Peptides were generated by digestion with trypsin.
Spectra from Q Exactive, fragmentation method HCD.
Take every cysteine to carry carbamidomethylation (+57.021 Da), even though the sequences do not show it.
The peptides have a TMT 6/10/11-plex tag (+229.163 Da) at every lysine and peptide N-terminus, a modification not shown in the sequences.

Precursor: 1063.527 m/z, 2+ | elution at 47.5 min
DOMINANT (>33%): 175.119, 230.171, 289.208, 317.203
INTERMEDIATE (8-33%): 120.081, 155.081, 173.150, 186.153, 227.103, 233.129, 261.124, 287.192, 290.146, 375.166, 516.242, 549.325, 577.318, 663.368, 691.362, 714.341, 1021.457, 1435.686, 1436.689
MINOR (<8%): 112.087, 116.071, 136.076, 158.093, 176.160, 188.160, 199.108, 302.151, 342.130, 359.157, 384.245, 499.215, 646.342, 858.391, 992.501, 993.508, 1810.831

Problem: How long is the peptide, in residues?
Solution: It contains 17 residues.

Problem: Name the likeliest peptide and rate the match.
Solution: SPYNPGFLYGSPTPEDR
Assignment confidence: firm, 99%
Runners-up: none in contention

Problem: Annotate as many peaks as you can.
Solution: R-NH3 immonium (112.087) | F immonium (120.081) | Y immonium (136.076) | int(PG) (155.081) | y1-NH3 (158.093) | y1 (175.119) | int(PT) (199.108) | int(PE) (227.103) | whole tag (230.171) | int(PY-CO) (233.129) | int(PY) (261.124) | a1 (289.208) | y2 (290.146) | int(PGF) (302.151) | b1 (317.203) | int(PED) (342.130) | int(PYN) (375.166) | y4-NH3 (499.215) | y4 (516.242) | a3 (549.325) | b3 (577.318) | a4 (663.368) | b4 (691.362) | y6 (714.341) | y8 (858.391) | b7 (992.501) | b7 isotope (993.508) | y9 (1021.457) | y13 (1435.686) | y13 isotope (1436.689)